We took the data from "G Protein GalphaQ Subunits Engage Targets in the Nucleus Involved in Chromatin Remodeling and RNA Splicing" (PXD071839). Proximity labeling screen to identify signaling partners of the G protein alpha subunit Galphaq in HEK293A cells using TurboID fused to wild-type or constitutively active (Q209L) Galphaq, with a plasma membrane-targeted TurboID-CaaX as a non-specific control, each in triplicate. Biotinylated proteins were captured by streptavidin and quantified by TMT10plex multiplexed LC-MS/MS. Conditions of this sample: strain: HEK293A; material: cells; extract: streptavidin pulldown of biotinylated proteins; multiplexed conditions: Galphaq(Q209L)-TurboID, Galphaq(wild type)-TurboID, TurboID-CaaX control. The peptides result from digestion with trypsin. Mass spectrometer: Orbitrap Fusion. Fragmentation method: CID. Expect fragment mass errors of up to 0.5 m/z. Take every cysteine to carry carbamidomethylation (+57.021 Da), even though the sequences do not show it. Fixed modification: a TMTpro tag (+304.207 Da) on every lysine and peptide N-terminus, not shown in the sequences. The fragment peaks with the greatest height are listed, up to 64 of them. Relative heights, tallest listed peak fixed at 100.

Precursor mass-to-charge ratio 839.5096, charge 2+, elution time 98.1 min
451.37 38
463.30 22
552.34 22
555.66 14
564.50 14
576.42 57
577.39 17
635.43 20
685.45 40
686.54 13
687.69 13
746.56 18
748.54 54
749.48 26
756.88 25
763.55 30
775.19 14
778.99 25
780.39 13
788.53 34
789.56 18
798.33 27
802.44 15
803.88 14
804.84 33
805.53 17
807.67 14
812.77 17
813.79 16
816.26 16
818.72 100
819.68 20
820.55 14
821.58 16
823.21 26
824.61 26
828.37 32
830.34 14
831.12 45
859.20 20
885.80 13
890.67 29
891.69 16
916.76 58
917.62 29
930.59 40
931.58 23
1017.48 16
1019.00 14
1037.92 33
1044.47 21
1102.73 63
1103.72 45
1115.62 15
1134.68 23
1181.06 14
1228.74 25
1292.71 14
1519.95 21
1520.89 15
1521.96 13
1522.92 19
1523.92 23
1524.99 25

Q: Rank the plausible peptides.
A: SALPDAAPVTK (confidence 0.99)

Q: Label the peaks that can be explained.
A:
- 451.37: y1
- 463.30: b2
- 552.34: y2
- 576.42: b3
- 577.39: b3 M+1
- 748.54: y4
- 749.48: y4 M+1
- 788.53: b5
- 789.56: b5 M+1
- 890.67: y6
- 891.69: y6 M+1
- 930.59: b7
- 931.58: b7 M+1
- 1102.73: y8
- 1103.72: y8 M+1

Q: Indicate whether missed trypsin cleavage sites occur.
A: The peptide contains none.

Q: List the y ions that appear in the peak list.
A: y1, y2, y4, y6 and y8.